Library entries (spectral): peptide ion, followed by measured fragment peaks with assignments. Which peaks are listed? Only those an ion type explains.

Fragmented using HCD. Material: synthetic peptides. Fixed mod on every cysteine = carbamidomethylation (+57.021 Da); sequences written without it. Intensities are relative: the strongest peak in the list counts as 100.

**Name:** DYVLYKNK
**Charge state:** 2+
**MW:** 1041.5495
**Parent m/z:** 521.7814
         m/z    INTENSITY          Ion
--------------------------------------
     129.102           10       y1-H2O
     130.086            2       y1-NH3
     136.076            3       imm. Y
     147.113            6           y1
     185.165            2 VL-CO internal
     213.160            1  VL internal
     235.144            3 YV-CO internal
     243.145            1       y2-H2O
     244.130            1       y2-NH3
     251.102           83           a2
     261.155           14           y2
     263.139            3  YV internal
     279.097           98           b2
     292.165            4  YK internal
     333.202            2         y5^2
     350.171            2           a3
     371.238            2       y3-H2O
     372.222            1       y3-NH3
     376.220            1 YVL internal
     378.166           50           b3
     382.736           39         y6^2
     389.250           13           y3
     464.268           34         y7^2
     491.249           11           b4
     512.775           11 parent-H2O^2
     513.269           14 parent-NH3^2
     519.293            2 LYKN internal
     534.303            4       y4-H2O
     535.289            3       y4-NH3
     552.313           55           y4
     648.371            9       y5-NH3
     654.312            3           b5
     665.397          100           y5
     747.439            5       y6-NH3
     764.466           69           y6
     878.440            1       b7-H2O
     896.453            5           b7
Probability: 0.99

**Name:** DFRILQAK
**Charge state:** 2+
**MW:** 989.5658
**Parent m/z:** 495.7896
         m/z    INTENSITY          Ion
--------------------------------------
     129.102           15       y1-H2O
     130.086            4       y1-NH3
     147.113           13           y1
     200.139            3       y2-H2O
     218.150           13           y2
     235.107            2           a2
     328.198            1       y3-H2O
     329.182            2       y3-NH3
     346.208            3           y3
     378.705            1     b6-NH3^2
     387.219            3         b6^2
     419.203            2           b3
     422.735            2         b7^2
     429.761            2     y7-NH3^2
     438.276          100         y7^2
     459.291            2           y4
     486.785            3 parent-H2O^2
     487.277           14 parent-NH3^2
     532.285            2           b4
     572.374            2           y5
     645.371            8           b5
     711.448            1       y6-NH3
     773.430           19           b6
     816.474            3           a7
     844.468           18           b7
Probability: 0.99

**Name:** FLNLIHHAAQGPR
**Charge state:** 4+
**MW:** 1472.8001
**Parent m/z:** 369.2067
         m/z    INTENSITY          Ion
--------------------------------------
     101.071            7       imm. Q
     110.071           15       imm. H
     120.081          100       imm. F
     175.118           14           y1
     200.139           17 LN-CO internal
     228.133           20  LN internal
     233.164           27           a2
     251.150            9  IH internal
     261.159           11           b2
     272.169           12           y2
     275.125            9  HH internal
     312.168            6       y3-NH3
     329.194           39           y3
     341.219            8 LNL internal
     375.202           13           b3
     405.225            6        y11^3
     428.710            6     y8-NH3^2
     437.229           32         y8^2
     438.244           10         b7^2
     440.228           10       y4-NH3
     457.255           14           y4
     473.767           12         b8^2
     485.254            6     y9-NH3^2
     493.770           13         y9^2
     528.290           11           y5
     550.308           16        y10^2
     598.816           13    y11-NH3^2
     599.323           22           y6
     607.333           14        y11^2
     719.357            9       y7-NH3
     736.379           15           y7
Probability: 0.99

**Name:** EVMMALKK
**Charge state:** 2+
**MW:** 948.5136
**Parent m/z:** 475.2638
         m/z    INTENSITY          Ion
--------------------------------------
     104.053            1       imm. M
     129.102            3       y1-H2O
     130.086            1       y1-NH3
     147.113            4           y1
     201.123           13           a2
     211.108            3       b2-H2O
     229.118            7           b2
     275.208            3           y2
     342.148            4       b3-H2O
     360.159            1           b3
     361.209            7         y6^2
     388.292            3           y3
     410.743            3         y7^2
     459.330            9           y4
     466.259          100 parent-H2O^2
     473.189            2       b4-H2O
     544.226            3       b5-H2O
     590.370            9           y5
     721.410           16           y6
Probability: 0.99

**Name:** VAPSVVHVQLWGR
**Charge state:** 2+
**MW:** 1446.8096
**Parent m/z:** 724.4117
         m/z    INTENSITY          Ion
--------------------------------------
     110.070            4       imm. H
     143.117            7           a2
     171.112            5           b2
     175.118            8           y1
     185.091            6  PS internal
     232.138            4           y2
     237.134            3  VH internal
     266.149            9 PSV-H2O internal
     284.159           12 PSV internal
     336.202            3 VVH internal
     383.227            6 PSVV internal
     418.219            3           y3
     436.254            6       b5-H2O
     448.246           11         y7^2
     454.262            3           b5
     497.779            3         y8^2
     520.288            7 PSVVH internal
     531.297            5           y4
     547.316            8         y9^2
     590.829            7        y10^2
     619.355            3 PSVVHV internal
     630.355            4    y11-H2O^2
     630.849            5    y11-NH3^2
     639.359          100        y11^2
     659.361           16           y5
     674.880           21        y12^2
     758.435           22           y6
     895.489           39           y7
     994.558           27           y8
    1013.580           18      b10-NH3
    1093.615            6           y9
    1180.654           11          y10
    1277.713           14          y11
Probability: 0.99

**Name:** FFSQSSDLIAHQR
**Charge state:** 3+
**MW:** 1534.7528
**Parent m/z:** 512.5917
         m/z    INTENSITY          Ion
--------------------------------------
     120.081           36       imm. F
     175.119            2           y1
     216.098            7  SQ internal
     256.139            2         y4^2
     267.149           46           a2
     295.144           14           b2
     303.130            2 SQS internal
     303.177            3           y2
     312.682            1         y5^2
     369.224            2         y6^2
     382.176            2           b3
     403.184            1 SSDL internal
     440.236            8           y3
     463.568            2        y12^3
     470.254            3         y8^2
     506.588           10 parent-H2O^3
     568.793            4    y10-H2O^2
     569.288            8    y10-NH3^2
     577.799            8        y10^2
     612.309            7    y11-H2O^2
     621.315          100        y11^2
     624.357            7           y5
     685.843            3    y12-H2O^2
     686.341            3    y12-NH3^2
     694.849           19        y12^2
     737.442            3           y6
     799.329            1           b7
     852.463            3           y7
     894.395            1       b8-H2O
     939.496            4           y8
    1026.532           10           y9
Probability: 0.99